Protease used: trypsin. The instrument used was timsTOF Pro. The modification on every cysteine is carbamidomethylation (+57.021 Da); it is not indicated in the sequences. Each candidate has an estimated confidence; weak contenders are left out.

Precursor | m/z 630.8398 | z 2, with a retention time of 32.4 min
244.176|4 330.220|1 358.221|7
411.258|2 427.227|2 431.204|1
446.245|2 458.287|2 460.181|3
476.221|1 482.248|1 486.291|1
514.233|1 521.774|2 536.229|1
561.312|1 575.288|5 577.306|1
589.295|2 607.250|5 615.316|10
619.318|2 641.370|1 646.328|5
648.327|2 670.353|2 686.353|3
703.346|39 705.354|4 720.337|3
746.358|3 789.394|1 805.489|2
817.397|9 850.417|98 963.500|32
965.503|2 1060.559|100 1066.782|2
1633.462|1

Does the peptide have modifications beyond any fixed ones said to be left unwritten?
No, none to report.

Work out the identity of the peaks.
411.258	b4
446.245	y4
482.248	y9++
521.774	y10-H2O++
575.288	y5
615.316	internal PLFGAE
646.328	y6
703.346	y7
850.417	y8
963.500	y9
1060.559	y10

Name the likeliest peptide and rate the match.
SLPLFGAEMAPK
Estimated probability: 99%
Also possible: none close

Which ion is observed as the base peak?
m/z 1060.559 corresponds to y10, i.e. the last 10 residues (PLFGAEMAPK), charge 1+.

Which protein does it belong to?
Hexose transporter 1 (AM587_10004326, A0A0W8DCN1), residues 214 to 225; the same sequence is also encoded elsewhere (other genes: 22).